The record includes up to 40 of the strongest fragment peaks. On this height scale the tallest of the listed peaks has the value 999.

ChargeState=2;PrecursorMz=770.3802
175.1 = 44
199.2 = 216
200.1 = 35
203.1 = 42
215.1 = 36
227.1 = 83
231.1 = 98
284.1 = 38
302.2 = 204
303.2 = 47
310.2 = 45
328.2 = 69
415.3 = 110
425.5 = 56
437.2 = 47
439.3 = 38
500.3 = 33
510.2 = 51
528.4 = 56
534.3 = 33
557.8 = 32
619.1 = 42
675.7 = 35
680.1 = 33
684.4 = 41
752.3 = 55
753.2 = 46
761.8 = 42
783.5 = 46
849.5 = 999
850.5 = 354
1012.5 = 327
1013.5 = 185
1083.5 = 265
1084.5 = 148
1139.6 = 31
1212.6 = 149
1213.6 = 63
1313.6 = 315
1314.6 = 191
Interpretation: LITEAYPSMEMVR [0.99]
PTMs: none | Formula: C67H110N16O21S2 | Precursor mass error: -0.9 ppm | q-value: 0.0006 | Neutral mass: 1538.746 Da | Stretches of unproven order: S8-M9, E10-V12
Annotated peaks:
* 849.5 = y(7)
* 850.5 = y(7) 13C
* 1012.5 = y(8)
* 1313.6 = y(11)
* 1083.5 = y(9)
* 199.2 = a(2)
* 1314.6 = y(11) 13C
* 1013.5 = y(8) 13C
* 1212.6 = y(10)
* 1084.5 = y(9) 13C
* 227.1 = b(2)
* 328.2 = b(3)
* 1213.6 = y(10) 13C
* 528.4 = b(5)
* 425.5 = y(7)++
* 752.3 = y(6)
* 510.2 = b(5)-H2O
* 310.2 = b(3)-H2O
* 175.1 = y(1)
* 439.3 = b(4)-H2O
* 534.3 = y(4)
* 500.3 = a(5)

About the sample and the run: Experimental condition: organism: enrichment culture (Acetobacterium wieringae and Comamonas sp.); material: cells; medium: H2/bicarbonate minimal medium; treatment: isoprene; time: 10 days. The sample was digested using trypsin. Note that the data were acquired on Orbitrap Fusion Lumos with HCD fragmentation. Low-resolution MS/MS; allow 0.5 m/z on fragment masses.